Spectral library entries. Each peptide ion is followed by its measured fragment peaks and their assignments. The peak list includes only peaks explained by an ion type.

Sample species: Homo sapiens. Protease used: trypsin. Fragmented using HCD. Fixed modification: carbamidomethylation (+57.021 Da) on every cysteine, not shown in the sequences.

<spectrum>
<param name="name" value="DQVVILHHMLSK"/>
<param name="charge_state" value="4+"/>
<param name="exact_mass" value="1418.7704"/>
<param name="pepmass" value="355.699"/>
<mz>104.053 110.071 129.102 130.086 147.112 171.149 185.164 199.143 213.158 216.135 223.155 227.066 234.144 244.092 251.150 275.123 343.160 347.228 376.696 433.238 478.267 489.782 615.327 752.383</mz>
<i>183 854 567 418 580 408 364 145 133 163 140 153 586 600 415 174 265 170 999 627 209 387 475 236</i>
<assignment>"imm(M)" "imm(H)" "y1-H2O" "y1-NH3" "y1" "internal-VV-CO" "internal-VI-CO" "internal-VV" "internal-VI" "y2-H2O" "internal-LH-CO" "b2-NH3" "y2" "b2" "internal-LH" "internal-HH" "b3" "y3" "y6²⁺" "y7²⁺" "y4" "y8²⁺" "y5" "y6"</assignment>
</spectrum>
Conf.: 0.99

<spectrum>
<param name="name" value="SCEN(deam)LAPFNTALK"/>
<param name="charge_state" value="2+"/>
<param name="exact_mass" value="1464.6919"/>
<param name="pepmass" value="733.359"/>
<mz>120.082 129.103 130.087 147.114 359.173 405.109 432.284 475.114 492.141 531.261 546.329 577.229 588.201 605.227 644.343 676.263 790.450 861.488 974.566</mz>
<i>144 109 53 92 101 73 66 69 109 77 82 69 61 158 67 50 999 547 136</i>
<assignment>"imm(F)" "y1-H2O" "y1-NH3" "y1" "internal-PFN" "internal-CEN(deam)" "y4" "b4-NH3" "b4" "internal-PFNTA" "y5" "a5" "b5-NH3" "b5" "internal-PFNTAL" "b6" "y7" "y8" "y9"</assignment>
</spectrum>
Conf.: 0.99

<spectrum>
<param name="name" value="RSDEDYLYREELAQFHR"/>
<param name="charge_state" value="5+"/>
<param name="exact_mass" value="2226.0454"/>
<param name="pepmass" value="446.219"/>
<mz>101.072 102.056 110.072 120.081 136.076 175.119 244.141 285.643 312.182 329.674 359.168 450.231 459.248 487.926 488.206 570.281 578.258 587.306 603.238 658.343 674.843 731.380 766.302</mz>
<i>90 155 361 417 999 378 61 83 124 73 467 216 342 104 245 93 182 251 537 164 201 128 132</i>
<assignment>"imm(Q)" "imm(E)" "imm(H)" "imm(F)" "imm(Y)" "y1" "b2" "y4-NH3²⁺" "y2" "y5²⁺" "b3" "y10³⁺" "y3" "y11³⁺" "b4" "y4-NH3" "internal-YREE" "y4" "b5" "y5" "y10²⁺" "y11²⁺" "b6"</assignment>
</spectrum>
Conf.: 0.99